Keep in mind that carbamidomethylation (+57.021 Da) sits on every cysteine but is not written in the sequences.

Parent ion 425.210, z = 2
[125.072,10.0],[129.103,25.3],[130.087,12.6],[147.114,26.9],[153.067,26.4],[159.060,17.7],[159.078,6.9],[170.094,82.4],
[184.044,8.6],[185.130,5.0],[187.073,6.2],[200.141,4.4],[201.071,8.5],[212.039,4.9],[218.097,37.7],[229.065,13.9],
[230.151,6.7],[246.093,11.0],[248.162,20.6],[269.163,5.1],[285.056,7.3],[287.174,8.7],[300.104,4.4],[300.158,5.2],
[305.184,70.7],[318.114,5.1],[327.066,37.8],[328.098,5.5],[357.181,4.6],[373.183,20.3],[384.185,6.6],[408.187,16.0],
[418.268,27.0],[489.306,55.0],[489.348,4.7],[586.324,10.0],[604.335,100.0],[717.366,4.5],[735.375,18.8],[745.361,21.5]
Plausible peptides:
- NMDALGTK 99%
Chemical formula: C34H60N10O13S | Calculated mass: 848.4062 Da | Bonds covered: 7 of 7 | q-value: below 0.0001 | Taxon: Trichoplusia ni | Measured neutral mass: 848.405 Da | Order not shown by the fragments: none
Annotated peaks:
[125.072,10.0] = ?,[129.103,25.3] = y1-H2O+,[130.087,12.6] = y1-NH3+,[147.114,26.9] = y1+,[153.067,26.4] = ?,[159.060,17.7] = ?,[159.078,6.9] = int(GT),[170.094,82.4] = ?,
[184.044,8.6] = ?,[185.130,5.0] = int(AL),[187.073,6.2] = int(DA),[200.141,4.4] = ?,[201.071,8.5] = ?,[212.039,4.9] = ?,[218.097,37.7] = a2+,[229.065,13.9] = b2-NH3+,
[230.151,6.7] = y2-H2O+,[246.093,11.0] = b2+,[248.162,20.6] = y2+,[269.163,5.1] = ?,[285.056,7.3] = ?,[287.174,8.7] = y3-H2O+,[300.104,4.4] = ?,[300.158,5.2] = int(DAL),
[305.184,70.7] = y3+,[318.114,5.1] = int(MDA),[327.066,37.8] = ?,[328.098,5.5] = ?,[357.181,4.6] = int(DALG),[373.183,20.3] = ?,[384.185,6.6] = ?,[408.187,16.0] = ?,
[418.268,27.0] = y4+,[489.306,55.0] = y5+,[489.348,4.7] = ?,[586.324,10.0] = y6-H2O+,[604.335,100.0] = y6+,[717.366,4.5] = y7-H2O+,[735.375,18.8] = y7+,[745.361,21.5] = ?

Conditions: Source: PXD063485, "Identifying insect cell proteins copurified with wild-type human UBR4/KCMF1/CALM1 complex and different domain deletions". The sample was sourced from Trichoplusia ni. Sample details: strain: High Five cells; material: purified recombinant human UBR4/KCMF1/CALM1 complex with copurified insect proteins; extract: HisTrap affinity and size-exclusion purification. The enzyme used for digestion was trypsin. Instrument: Orbitrap Exploris 480 (fragmentation by HCD).